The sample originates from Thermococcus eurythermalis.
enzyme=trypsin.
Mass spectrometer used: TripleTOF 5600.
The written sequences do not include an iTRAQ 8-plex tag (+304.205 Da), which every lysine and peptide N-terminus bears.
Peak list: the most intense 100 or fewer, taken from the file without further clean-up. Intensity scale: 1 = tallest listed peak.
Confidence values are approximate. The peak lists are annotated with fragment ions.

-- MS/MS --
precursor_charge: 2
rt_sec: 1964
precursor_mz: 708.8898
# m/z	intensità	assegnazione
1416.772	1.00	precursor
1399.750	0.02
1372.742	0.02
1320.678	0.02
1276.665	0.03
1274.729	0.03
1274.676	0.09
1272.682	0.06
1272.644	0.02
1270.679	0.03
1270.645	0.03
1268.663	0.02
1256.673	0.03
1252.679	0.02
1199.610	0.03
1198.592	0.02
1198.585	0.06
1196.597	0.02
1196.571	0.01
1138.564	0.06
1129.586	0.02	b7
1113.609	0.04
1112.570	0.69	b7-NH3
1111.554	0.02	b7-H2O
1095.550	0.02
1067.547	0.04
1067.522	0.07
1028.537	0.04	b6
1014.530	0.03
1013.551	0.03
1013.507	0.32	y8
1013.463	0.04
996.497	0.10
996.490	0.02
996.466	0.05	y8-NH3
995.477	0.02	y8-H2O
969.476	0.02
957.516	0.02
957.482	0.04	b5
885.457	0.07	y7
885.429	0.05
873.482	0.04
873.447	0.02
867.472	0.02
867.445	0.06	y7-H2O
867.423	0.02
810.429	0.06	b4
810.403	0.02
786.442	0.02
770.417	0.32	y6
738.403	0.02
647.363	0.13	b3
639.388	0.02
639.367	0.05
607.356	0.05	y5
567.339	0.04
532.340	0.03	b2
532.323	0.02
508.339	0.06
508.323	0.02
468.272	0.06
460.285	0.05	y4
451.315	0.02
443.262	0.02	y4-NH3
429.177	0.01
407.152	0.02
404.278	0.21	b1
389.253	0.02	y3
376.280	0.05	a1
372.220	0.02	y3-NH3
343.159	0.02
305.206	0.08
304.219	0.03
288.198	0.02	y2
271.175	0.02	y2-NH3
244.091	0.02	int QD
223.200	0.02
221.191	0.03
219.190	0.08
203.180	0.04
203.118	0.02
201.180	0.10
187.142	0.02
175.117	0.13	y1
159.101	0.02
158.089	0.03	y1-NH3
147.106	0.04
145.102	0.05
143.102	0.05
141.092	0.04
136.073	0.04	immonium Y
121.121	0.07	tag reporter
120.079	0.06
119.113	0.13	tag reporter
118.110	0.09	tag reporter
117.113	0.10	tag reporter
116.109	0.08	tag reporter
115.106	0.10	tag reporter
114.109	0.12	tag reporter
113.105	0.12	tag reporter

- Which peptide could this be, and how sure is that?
  VQDYFATLR
Probability: 99%
Other possibilities: n/a